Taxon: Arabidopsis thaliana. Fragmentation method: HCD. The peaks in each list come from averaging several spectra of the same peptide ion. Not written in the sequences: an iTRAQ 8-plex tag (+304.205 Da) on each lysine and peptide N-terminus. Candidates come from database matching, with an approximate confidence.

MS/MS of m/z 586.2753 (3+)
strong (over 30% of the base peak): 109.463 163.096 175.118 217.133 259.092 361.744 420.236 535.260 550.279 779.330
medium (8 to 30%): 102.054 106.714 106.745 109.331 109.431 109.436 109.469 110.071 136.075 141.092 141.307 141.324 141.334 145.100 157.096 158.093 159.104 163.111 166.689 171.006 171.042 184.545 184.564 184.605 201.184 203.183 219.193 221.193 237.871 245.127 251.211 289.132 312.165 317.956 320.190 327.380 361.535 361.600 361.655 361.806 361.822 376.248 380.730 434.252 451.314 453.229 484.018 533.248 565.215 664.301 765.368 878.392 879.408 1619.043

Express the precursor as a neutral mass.
(m/z − 1.00728) × 3 = 1755.804 Da.

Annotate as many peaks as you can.
175.118,y1
453.229,y3
550.279,y4
765.368,y6
879.408,y7
420.236,b1
535.260,b2
664.301,b3
779.330,b4
878.392,b5
158.093,y1-17
289.132,y2-17
533.248,y4-17
102.054,immonium E

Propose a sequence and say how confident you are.
DDEN[Deamidated]VNSQPFMR
Estimated confidence: very strong, 99%

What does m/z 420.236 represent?
The ion at m/z 420.236 is b1, corresponding to the first residue (D), charge 1+.

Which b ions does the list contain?
b1, b2, b3, b4 and b5.